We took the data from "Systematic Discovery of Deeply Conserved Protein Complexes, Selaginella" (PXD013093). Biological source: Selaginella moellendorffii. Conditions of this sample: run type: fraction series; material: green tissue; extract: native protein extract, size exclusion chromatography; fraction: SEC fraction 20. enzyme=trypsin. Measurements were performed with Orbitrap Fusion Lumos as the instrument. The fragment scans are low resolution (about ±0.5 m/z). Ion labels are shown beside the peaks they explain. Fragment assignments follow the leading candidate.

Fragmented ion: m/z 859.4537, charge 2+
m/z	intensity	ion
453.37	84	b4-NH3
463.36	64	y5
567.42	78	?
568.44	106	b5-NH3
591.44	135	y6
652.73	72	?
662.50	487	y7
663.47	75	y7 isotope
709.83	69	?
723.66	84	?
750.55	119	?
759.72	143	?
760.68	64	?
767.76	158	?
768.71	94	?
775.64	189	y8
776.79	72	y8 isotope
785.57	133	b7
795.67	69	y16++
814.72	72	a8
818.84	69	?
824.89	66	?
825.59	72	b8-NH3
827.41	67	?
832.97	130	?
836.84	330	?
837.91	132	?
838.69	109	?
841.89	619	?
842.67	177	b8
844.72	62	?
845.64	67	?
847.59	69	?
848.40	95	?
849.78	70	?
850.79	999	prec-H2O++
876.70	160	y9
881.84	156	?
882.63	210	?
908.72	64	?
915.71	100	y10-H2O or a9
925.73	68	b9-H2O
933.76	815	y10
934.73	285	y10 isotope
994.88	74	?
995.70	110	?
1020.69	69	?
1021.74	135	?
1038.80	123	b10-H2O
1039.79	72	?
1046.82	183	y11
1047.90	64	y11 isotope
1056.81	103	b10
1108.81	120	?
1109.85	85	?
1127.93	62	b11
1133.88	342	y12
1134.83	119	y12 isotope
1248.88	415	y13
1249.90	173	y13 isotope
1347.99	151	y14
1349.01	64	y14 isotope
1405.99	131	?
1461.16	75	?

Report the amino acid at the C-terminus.
Lysine (K).

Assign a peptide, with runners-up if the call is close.
QELVDSLGTIAQSGTAK
Probability correct: 0.99

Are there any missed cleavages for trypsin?
None were missed.